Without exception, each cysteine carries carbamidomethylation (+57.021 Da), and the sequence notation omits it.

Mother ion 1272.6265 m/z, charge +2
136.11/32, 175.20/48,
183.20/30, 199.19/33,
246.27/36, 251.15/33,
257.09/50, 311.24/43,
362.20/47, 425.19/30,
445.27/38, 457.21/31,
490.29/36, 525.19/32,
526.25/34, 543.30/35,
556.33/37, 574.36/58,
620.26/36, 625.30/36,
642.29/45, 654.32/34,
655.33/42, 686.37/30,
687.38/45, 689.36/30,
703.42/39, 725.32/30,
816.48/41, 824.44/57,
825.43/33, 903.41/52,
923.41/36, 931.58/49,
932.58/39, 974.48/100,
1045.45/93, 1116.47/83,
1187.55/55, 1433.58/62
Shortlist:
1. VTQQNASLVEEASAAAASLEEQAAR (99%)
Modified residues: none
Elemental formula: C104H174N32O42
Calculated mass: 2543.2463 Da
Precursor mass error: -3.1 ppm
Explained intensity: 54%
Backbone bonds with an ion: 13 of 24
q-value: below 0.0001
Measured neutral mass: 2543.238 Da
Stretches of unproven order: V1-Q4, N5-A6, S7-S13, Q22-A23
Matched peaks:
  974.48 y9
  1045.45 y10
  1116.47 y11
  574.36 y5
  824.44 b8-H2O
  1187.55 y12
  903.41 y8
  175.20 y1
  642.29 b6
  311.24 b3-H2O
  816.48 y7
  703.42 y6
  445.27 y4
  923.41 b9-H2O
  625.30 b6-NH3
  246.27 y2
  825.43 b8-H2O isotope
  457.21 b4
  183.20 b2-H2O

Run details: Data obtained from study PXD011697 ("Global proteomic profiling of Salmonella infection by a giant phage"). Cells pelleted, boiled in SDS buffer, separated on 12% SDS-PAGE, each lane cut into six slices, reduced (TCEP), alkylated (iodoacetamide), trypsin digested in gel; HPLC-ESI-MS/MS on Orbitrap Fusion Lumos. Recorded for this sample: organism: Salmonella enterica serovar Typhimurium; material: cells; medium: M9CA medium with glucose. Proteins were subjected to digestion with trypsin. Data were collected on Orbitrap Fusion Lumos. MS2 resolution: low (0.5 m/z tolerance).